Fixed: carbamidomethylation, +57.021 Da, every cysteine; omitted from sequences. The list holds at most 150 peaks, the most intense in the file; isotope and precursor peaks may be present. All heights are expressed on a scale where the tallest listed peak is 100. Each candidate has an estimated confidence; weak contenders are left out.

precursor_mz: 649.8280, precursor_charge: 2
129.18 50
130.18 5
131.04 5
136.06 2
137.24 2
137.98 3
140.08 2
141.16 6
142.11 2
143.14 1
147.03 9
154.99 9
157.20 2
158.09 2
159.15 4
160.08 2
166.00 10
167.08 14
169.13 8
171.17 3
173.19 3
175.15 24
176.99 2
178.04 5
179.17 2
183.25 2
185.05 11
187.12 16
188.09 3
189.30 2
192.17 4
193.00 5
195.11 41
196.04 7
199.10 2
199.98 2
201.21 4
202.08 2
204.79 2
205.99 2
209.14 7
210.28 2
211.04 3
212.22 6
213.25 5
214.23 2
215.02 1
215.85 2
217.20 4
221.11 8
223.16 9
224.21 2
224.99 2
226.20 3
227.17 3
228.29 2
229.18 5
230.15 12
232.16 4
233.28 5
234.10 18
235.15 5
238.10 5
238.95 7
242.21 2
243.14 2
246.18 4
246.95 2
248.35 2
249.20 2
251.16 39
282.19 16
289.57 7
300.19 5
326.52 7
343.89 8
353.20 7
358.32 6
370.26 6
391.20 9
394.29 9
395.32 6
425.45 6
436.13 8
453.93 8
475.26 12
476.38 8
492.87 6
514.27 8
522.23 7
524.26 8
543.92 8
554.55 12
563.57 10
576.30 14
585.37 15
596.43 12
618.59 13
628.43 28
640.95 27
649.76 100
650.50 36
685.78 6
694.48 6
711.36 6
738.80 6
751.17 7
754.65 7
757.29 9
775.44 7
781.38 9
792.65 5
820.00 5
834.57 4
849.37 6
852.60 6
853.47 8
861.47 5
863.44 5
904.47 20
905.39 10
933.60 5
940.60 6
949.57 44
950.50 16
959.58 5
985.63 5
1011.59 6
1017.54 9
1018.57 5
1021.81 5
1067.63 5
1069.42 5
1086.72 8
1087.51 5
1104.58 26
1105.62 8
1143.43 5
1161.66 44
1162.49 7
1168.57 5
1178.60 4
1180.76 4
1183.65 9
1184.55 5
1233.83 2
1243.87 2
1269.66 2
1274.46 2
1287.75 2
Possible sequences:
  HGSLFEPVAGER	very high
PTMs: none
Theoretical neutral mass: 1297.6415 Da
Cleavages seen: 7 of 11
Organism: Mycolicibacterium smegmatis
Fragment matches: 157.20 y1-H2O, 167.08 a2, 175.15 y1, 195.11 b2, 282.19 b3, 514.27 a5 or y5-NH3, 524.26 b5-H2O, 628.43 y6, 640.95 precursor-H2O²⁺, 757.29 y7, 904.47 y8, 905.39 y8 iso1, 1017.54 y9, 1018.57 y9 iso1, 1104.58 y10, 1105.62 y10 iso1, 1161.66 y11, 1162.49 y11 iso1

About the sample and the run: The sample material stems from Mycolicibacterium smegmatis. Proteins were digested with trypsin. Instrument of acquisition: Orbitrap Fusion. Fragment tolerance: 0.5 m/z.